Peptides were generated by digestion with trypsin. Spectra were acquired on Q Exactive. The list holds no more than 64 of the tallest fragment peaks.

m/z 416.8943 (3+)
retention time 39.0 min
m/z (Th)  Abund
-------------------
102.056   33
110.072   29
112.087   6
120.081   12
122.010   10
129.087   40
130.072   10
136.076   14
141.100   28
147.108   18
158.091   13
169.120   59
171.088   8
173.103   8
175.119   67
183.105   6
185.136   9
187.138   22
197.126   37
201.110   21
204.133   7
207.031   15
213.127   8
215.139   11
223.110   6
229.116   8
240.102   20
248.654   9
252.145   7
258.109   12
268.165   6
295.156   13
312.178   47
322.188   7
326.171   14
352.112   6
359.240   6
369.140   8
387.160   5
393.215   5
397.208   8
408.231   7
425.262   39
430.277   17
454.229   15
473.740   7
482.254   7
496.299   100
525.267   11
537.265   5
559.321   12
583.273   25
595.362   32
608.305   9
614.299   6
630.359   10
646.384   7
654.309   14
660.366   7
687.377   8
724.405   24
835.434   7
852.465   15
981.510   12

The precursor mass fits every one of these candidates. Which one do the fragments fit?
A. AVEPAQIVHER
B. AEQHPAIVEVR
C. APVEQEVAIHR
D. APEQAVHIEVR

The answer is APVEQEVAIHR, option C.

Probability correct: 0.99
Peak labels:
m/z 175.119: y1
m/z 312.178: y2
m/z 425.262: y3
m/z 496.299: y4
m/z 248.654: y4^2+
m/z 595.362: y5
m/z 724.405: y6
m/z 852.465: y7
m/z 981.510: y8
m/z 393.215: y10^3+
m/z 268.165: b3
m/z 397.208: b4
m/z 525.267: b5
m/z 654.309: b6
m/z 158.091: y1-17
m/z 408.231: y3-17
m/z 835.434: y7-17
m/z 482.254: y8-18^2+
m/z 141.100: a2
m/z 197.126: internal-PV
m/z 229.116: internal-VE
m/z 258.109: internal-EQ
m/z 322.188: internal-AIH
m/z 326.171: internal-PVE
m/z 454.229: internal-PVEQ
m/z 583.273: internal-PVEQE
m/z 102.056: imm E
m/z 110.072: imm H
m/z 112.087: imm R-17